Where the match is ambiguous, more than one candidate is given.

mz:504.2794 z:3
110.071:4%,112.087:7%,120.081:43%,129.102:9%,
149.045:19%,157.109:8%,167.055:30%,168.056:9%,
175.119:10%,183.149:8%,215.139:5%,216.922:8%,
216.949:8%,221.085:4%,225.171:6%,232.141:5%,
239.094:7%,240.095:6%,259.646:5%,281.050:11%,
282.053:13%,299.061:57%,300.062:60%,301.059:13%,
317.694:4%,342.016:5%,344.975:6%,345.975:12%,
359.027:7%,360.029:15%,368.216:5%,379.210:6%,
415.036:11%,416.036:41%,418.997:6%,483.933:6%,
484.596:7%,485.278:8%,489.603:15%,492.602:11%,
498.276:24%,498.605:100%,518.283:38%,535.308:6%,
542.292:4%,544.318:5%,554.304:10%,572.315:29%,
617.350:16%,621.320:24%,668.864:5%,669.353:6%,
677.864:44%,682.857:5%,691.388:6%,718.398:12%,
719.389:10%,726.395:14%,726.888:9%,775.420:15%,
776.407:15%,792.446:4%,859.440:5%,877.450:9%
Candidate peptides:
  RIGTGSFGTVFRGR - 0.99
Chemical formula: C66H107N23O18
Mass error: -0.0 ppm
Cleavages seen: 11 of 13
From protein: Serine/threonine-protein kinase A-Raf (Araf, P04627)
Residues: 313-326
Stretches of unproven order: G3-T4, F11-R12
Marked peaks: 175.119 -> y1 | 232.141 -> y2 | 535.308 -> y4 | 317.694 -> y5^2 | 368.216 -> y6^2 | 792.446 -> y7 | 542.292 -> y10^2 | 621.320 -> y12^2 | 677.864 -> y13^2 | 485.278 -> b5 | 572.315 -> b6 | 719.389 -> b7 | 776.407 -> b8 | 877.450 -> b9 | 668.864 -> b13^2 | 157.109 -> y1-H2O | 518.283 -> y4-NH3 | 259.646 -> y4-NH3^2 | 617.350 -> y5-NH3 | 718.398 -> y6-NH3 | 775.420 -> y7-NH3 | 669.353 -> y13-NH3^2 | 554.304 -> b6-H2O | 859.440 -> b9-H2O | 544.318 -> a6 | 691.388 -> a7 | 498.276 -> precursor-H2O^3 | 498.605 -> precursor-NH3^3 | 112.087 -> imm(R-NH3) | 120.081 -> imm(F)

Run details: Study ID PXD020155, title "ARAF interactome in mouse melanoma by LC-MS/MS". This one is from Mus musculus. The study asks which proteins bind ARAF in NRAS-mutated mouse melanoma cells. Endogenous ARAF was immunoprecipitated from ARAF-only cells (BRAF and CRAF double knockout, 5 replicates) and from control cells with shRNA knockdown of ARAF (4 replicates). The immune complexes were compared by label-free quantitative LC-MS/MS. Experimental condition: strain: NRAS-mutated mouse melanoma cells; material: cultured melanoma cells; medium: HAM F-12 with 10% fetal bovine serum; extract: anti-ARAF immunoprecipitation, on-bead tryptic digest. The digesting enzyme was trypsin. How were the spectra acquired? On Q Exactive HF-X, using HCD.